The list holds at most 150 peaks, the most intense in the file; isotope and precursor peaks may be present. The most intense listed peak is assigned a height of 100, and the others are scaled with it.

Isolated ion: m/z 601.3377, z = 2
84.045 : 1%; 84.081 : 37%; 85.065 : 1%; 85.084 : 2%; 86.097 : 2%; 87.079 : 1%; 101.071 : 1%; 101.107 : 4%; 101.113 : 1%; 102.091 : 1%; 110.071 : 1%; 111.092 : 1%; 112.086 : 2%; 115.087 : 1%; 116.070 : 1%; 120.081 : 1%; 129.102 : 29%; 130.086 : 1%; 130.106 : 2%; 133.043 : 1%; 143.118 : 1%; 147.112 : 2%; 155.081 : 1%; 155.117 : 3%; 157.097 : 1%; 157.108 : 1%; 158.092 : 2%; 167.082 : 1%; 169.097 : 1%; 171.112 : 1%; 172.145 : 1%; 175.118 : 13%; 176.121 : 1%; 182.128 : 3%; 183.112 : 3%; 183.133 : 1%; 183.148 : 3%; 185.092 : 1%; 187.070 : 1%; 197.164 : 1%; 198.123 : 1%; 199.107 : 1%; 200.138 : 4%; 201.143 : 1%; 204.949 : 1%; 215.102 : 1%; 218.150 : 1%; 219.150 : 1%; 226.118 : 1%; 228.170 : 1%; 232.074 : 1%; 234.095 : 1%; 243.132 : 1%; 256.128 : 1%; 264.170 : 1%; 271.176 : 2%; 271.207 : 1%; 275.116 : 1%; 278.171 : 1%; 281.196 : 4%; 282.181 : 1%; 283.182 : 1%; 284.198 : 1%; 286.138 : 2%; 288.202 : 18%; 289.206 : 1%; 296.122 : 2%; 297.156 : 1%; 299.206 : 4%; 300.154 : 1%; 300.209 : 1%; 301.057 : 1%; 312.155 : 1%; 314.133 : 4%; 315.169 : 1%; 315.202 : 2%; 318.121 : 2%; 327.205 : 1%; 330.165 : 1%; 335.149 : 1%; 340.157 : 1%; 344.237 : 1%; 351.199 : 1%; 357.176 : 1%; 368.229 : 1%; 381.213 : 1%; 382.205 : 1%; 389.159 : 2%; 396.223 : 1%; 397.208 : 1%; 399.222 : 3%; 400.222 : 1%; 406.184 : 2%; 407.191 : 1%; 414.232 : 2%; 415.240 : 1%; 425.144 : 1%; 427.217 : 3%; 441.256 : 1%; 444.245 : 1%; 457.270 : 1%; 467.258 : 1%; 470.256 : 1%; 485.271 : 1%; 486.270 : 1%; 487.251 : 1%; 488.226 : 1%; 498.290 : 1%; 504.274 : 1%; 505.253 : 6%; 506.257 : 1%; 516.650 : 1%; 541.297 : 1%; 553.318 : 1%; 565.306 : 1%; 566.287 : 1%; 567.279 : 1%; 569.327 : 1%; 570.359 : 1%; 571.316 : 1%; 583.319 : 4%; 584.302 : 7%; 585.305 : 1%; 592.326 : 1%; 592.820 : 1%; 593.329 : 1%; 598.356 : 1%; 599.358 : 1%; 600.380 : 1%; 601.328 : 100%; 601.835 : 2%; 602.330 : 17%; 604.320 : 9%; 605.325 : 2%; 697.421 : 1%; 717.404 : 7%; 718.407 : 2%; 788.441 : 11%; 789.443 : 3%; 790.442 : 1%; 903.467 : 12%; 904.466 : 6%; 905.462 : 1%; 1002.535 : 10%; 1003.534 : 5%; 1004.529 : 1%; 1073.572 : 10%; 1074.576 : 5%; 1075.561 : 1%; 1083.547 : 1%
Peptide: KAVDALVVAC[Carbamidomethyl]R [very high, 99%]
Theoretical neutral mass: 1200.6649 Da; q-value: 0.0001; From protein: HEAT repeat domain-containing protein (NITMOv2_4500, A0A0K2GJ22); Observed mass: 1200.661 Da; Order taken from the database: none
Peak identities: 84.081 (imm(K-17)), 85.084 (imm(K-17) M+1), 86.097 (imm(L/I)), 101.107 (a1), 112.086 (imm(R-17)), 133.043 (imm(C(cam))), 143.118 (int AV-28), 157.108 (y1-18), 158.092 (y1-17), 171.112 (int AV), 172.145 (a2), 175.118 (y1), 176.121 (y1 M+1), 182.128 (b2-18), 183.112 (b2-17), 183.133 (b2-18 M+1), 187.070 (int DA), 200.138 (b2), 201.143 (b2 M+1), 215.102 (int VD), 232.074 (int AC[Carbamidomethyl]), 281.196 (b3-18), 282.181 (b3-17), 283.182 (b3-17 M+1), 284.198 (int ALV), 286.138 (int AVD), 299.206 (b3), 300.154 (int DAL), 300.209 (b3 M+1), 318.121 (y2-17), 335.149 (y2), 357.176 (int AVDA), 389.159 (y3-17), 396.223 (b4-18), 397.208 (b4-17), 399.222 (int VDAL), 400.222 (int VDAL M+1), 406.184 (y3), 407.191 (y3 M+1), 414.232 (b4), 467.258 (b5-18), 485.271 (b5), 488.226 (y4-17), 505.253 (y4), 506.257 (y4 M+1), 570.359 (a6), 592.326 (parent-18(2+)), 592.820 (parent-17(2+)), 598.356 (b6), 599.358 (b6 M+1), 604.320 (y5), 605.325 (y5 M+1), 697.421 (b7), 717.404 (y6), 718.407 (y6 M+1), 788.441 (y7), 789.443 (y7 M+1), 790.442 (y7 M+2), 903.467 (y8), 904.466 (y8 M+1), 905.462 (y8 M+2), 1002.535 (y9), 1003.534 (y9 M+1), 1004.529 (y9 M+2), 1073.572 (y10), 1074.576 (y10 M+1)

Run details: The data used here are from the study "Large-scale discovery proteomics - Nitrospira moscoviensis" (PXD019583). Material from Nitrospira moscoviensis was analysed. Recorded for this sample: run type: fraction series; strain: M-1; genome: NZ_CP011801.1; material: cells; medium: NOB mineral salts medium with nitrite; setting: membrane bioreactor, steady state; extract: soluble protein fraction, high pH reversed-phase fractionated; fraction: high pH fraction 4. Enzymatic digestion was performed using trypsin. MS/MS acquired on Q Exactive.